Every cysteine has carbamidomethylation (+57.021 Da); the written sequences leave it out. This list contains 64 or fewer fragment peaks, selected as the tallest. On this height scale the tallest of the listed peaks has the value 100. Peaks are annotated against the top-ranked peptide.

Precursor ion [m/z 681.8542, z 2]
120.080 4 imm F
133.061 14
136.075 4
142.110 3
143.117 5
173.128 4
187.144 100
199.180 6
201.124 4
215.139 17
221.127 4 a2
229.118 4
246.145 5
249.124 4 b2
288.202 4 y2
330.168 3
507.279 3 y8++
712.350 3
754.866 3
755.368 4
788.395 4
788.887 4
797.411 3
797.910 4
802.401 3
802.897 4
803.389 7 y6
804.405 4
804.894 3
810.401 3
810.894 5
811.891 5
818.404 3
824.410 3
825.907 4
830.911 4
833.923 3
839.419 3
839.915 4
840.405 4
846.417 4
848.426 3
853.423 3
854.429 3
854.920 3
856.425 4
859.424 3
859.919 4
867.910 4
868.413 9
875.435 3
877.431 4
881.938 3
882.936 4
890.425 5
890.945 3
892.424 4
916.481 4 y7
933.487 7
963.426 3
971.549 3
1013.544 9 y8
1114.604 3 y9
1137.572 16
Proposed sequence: TFTPIDVWDLR (confidence 0.90)
Modified residues: none | Mass error: -3.0 ppm | Explained intensity: 11% | Bond coverage: 5 of 10

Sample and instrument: Protein cleavage by trypsin. These are HCD spectra acquired on LTQ Orbitrap Elite.